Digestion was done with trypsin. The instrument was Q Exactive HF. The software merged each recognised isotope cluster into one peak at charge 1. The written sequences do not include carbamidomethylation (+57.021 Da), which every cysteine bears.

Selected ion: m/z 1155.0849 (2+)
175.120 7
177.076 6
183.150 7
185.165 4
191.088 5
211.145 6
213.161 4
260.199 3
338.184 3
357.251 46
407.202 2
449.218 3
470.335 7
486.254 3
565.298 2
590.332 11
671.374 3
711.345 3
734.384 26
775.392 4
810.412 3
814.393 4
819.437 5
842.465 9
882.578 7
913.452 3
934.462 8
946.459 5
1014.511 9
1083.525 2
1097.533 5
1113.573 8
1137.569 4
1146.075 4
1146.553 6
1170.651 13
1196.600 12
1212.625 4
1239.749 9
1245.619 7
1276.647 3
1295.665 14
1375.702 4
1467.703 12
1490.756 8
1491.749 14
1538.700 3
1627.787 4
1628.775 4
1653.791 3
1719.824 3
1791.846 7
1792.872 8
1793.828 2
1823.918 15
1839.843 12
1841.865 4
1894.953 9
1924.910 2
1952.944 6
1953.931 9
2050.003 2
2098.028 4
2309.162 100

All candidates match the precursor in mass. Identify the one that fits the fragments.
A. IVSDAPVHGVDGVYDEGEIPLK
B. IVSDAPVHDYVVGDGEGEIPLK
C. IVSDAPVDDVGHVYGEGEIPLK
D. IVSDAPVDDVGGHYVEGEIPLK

Option: B; peptide: IVSDAPVHDYVVGDGEGEIPLK. Matched ions (b and y): 15 for A, 25 for B, 15 for C and 13 for D.

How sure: 99%
Peak annotations: 183.150 -> internal-IP-CO | 185.165 -> a2 | 211.145 -> internal-IP | 213.161 -> b2 | 260.199 -> y2 | 357.251 -> y3 | 449.218 -> internal-PVHD | 470.335 -> y4 | 486.254 -> b5 | 565.298 -> b6-H2O | 711.345 -> internal-PVHDYV | 814.393 -> y15 2+ | 819.437 -> b8 | 842.465 -> y8 | 934.462 -> b9 | 1014.511 -> y10 | 1097.533 -> b10 | 1113.573 -> y11 | 1146.075 -> p-H2O 2+ | 1146.553 -> p-NH3 2+ | 1196.600 -> b11 | 1212.625 -> y12 | 1295.665 -> b12 | 1375.702 -> y13 | 1467.703 -> b14 | 1490.756 -> y14 | 1491.749 -> y14 isotope | 1627.787 -> y15 | 1653.791 -> b16 | 1823.918 -> y17 | 1839.843 -> b18 | 1894.953 -> y18 | 1952.944 -> b19 | 1953.931 -> b19 isotope | 2050.003 -> b20 | 2309.162 -> p